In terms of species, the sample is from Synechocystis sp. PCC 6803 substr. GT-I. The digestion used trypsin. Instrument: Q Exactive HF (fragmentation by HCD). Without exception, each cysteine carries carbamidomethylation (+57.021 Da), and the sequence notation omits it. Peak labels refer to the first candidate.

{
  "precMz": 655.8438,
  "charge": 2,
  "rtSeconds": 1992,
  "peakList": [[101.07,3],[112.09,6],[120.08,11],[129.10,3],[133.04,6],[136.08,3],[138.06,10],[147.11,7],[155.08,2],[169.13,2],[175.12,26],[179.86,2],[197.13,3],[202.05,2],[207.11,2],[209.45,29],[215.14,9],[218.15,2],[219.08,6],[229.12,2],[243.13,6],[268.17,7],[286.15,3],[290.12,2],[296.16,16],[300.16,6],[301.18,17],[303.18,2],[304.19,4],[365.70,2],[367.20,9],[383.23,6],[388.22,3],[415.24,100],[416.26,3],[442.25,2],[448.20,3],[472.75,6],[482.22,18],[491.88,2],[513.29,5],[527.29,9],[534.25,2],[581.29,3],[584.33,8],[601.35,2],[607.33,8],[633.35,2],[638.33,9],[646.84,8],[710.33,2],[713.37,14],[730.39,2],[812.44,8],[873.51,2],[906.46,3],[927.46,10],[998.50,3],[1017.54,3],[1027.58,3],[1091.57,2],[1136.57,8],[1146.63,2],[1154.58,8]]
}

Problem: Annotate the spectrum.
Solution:
175.12	y1
601.35	y5
730.39	y6
365.70	y6²⁺
415.24	y7²⁺
472.75	y8²⁺
296.16	b3
367.20	b4
482.22	b5
581.29	b6
710.33	b7
1136.57	b11
442.25	y3-NH3
513.29	y4-NH3
584.33	y5-NH3
713.37	y6-NH3
812.44	y7-NH3
927.46	y8-NH3
998.50	y9-NH3
155.08	a2
268.17	a3
646.84	prec-H2O²⁺
229.12	int VE
300.16	int IAD
101.07	immonium Q
112.09	immonium R-NH3

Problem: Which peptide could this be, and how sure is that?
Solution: [-17.0265]-QAIADVEAAQRR
Probability: 0.98

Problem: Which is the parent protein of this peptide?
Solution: Sll1053 protein (sll1053, P72647), residues 243 to 254.